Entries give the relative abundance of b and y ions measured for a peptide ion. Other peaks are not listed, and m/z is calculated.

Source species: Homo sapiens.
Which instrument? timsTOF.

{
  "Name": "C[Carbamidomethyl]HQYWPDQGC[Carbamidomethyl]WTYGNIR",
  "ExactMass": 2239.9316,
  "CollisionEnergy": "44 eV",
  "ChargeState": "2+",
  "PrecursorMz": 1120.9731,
  "peaks": [[298.097,100,"b2"],[589.219,56,"b4"],[723.378,51,"y6"],[775.298,54,"b5"],[1254.568,39,"y10"]]
}

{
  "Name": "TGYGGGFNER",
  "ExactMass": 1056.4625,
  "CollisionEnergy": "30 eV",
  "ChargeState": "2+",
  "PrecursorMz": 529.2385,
  "peaks": [[304.162,9,"y2"],[322.140,2,"b3"],[379.161,14,"b4"],[418.204,4,"y3"],[436.183,7,"b5"],[565.273,14,"y4"],[622.294,7,"y5"],[679.316,36,"y6"],[736.337,100,"y7"],[883.358,4,"b9"],[899.401,20,"y8"],[956.422,14,"y9"]]
}

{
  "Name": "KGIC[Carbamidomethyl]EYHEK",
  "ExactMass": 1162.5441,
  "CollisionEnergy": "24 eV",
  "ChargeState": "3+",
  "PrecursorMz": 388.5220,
  "peaks": [[288.642,42,"y4^2"],[299.208,100,"b3"],[413.214,74,"y3"],[459.238,66,"b4"],[509.227,95,"b8^2"],[518.232,56,"y8^2"],[576.278,73,"y4"],[588.281,76,"b5"],[705.320,39,"y5"],[751.344,76,"b6"],[865.351,34,"y6"],[888.403,36,"b7"]]
}

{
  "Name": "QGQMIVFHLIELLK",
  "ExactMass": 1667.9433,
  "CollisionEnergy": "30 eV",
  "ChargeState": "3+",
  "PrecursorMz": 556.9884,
  "peaks": [[433.279,77,"y7^2"],[471.237,33,"b8^2"],[502.324,29,"y4"],[506.813,61,"y8^2"],[556.347,62,"y9^2"],[612.889,62,"y10^2"],[678.410,77,"y11^2"],[728.492,100,"y6"],[770.950,57,"y13^2"],[804.407,20,"b7"],[865.551,42,"y7"],[1012.619,21,"y8"]]
}

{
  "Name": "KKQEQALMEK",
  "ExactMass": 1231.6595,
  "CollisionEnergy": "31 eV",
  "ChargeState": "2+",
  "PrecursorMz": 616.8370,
  "peaks": [[257.197,61,"b2"],[276.155,49,"y2"],[385.256,42,"b3"],[407.196,100,"y3"],[514.298,44,"b4"],[520.280,72,"y4"],[591.317,32,"y5"],[642.357,22,"b5"],[719.376,39,"y6"],[826.478,35,"b7"],[848.418,56,"y7"],[957.519,49,"b8"],[976.477,60,"y8"],[1086.561,56,"b9"],[1104.572,38,"y9"]]
}